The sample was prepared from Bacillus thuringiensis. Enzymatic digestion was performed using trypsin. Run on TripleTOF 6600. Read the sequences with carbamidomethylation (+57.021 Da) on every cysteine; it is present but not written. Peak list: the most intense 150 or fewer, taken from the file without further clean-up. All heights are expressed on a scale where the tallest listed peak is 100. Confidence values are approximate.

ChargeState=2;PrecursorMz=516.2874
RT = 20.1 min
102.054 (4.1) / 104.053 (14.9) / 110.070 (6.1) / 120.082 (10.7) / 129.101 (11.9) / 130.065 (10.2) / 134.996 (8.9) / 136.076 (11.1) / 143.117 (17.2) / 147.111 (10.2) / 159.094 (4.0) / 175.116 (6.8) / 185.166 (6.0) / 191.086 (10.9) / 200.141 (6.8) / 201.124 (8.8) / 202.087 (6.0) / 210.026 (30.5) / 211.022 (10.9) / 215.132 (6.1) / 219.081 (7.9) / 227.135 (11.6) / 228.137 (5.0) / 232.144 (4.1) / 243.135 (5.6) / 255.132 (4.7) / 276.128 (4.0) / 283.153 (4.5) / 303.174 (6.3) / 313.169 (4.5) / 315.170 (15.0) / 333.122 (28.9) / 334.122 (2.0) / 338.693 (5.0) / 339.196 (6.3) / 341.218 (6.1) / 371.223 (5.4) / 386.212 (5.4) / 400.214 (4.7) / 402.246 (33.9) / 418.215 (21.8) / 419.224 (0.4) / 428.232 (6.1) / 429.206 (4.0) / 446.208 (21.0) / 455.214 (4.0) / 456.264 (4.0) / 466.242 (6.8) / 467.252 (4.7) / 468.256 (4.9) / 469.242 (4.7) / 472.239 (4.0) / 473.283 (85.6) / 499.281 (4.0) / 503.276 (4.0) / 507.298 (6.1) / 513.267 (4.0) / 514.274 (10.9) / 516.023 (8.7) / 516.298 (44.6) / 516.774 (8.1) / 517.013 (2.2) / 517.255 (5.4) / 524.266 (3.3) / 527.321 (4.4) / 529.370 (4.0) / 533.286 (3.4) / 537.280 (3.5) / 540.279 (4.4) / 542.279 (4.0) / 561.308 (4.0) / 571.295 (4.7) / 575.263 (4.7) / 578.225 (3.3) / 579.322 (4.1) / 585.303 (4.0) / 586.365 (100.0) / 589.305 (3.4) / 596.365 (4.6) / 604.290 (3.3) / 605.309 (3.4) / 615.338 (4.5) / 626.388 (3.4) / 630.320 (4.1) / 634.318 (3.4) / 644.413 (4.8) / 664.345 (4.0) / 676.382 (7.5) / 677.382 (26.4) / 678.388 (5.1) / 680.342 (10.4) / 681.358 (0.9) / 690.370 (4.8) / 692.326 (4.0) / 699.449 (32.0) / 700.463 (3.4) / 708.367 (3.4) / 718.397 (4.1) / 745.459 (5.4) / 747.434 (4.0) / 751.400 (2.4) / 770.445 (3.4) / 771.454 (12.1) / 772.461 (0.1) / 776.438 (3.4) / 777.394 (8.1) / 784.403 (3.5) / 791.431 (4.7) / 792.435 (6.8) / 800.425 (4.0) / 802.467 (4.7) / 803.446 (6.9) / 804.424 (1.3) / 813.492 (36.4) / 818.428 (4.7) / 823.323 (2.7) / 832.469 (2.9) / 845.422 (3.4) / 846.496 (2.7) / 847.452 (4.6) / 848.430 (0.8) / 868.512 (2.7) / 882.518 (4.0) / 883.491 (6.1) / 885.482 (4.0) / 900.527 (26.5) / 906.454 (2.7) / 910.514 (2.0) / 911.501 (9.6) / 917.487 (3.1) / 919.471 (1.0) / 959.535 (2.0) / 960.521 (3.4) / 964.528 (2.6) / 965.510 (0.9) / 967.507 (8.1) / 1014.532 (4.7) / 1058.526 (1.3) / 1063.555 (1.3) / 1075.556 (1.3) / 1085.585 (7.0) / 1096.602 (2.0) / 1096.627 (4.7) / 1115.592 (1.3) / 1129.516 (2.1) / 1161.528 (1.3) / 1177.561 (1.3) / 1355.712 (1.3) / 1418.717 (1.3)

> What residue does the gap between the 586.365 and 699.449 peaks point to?
The separation is 113.084, consistent with leucine or isoleucine (L/I) at residue mass 113.084.

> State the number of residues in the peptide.
Residues: 10.

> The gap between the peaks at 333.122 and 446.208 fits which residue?
The two peaks differ by 113.086; this matches leucine or isoleucine (L/I), residue mass 113.084.

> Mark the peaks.
m/z 586.37: y6
m/z 473.28: y5
m/z 813.49: y8
m/z 402.25: y4
m/z 699.45: y7
m/z 333.12: b3
m/z 900.53: y9
m/z 446.21: b4
m/z 104.05: Imm-M
m/z 191.09: a2
m/z 219.08: b2
m/z 175.12: y1
m/z 341.22: NII internal
m/z 883.49: y9-NH3
m/z 232.14: y2
m/z 630.32: b6
m/z 456.26: y5-NH3
m/z 882.52: y9-H2O
m/z 800.43: b8
m/z 334.12: b3 M+1

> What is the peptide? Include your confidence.
1. MSNIIAGIGR	almost certain, 99%

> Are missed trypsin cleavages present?
No.

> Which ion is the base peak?
Ion: y6. m/z: 586.365. Corresponds to the last 6 residues (IAGIGR), charge 1+.

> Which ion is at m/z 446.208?
At m/z 446.208: b4, corresponding to the first 4 residues (MSNI), charge 1+.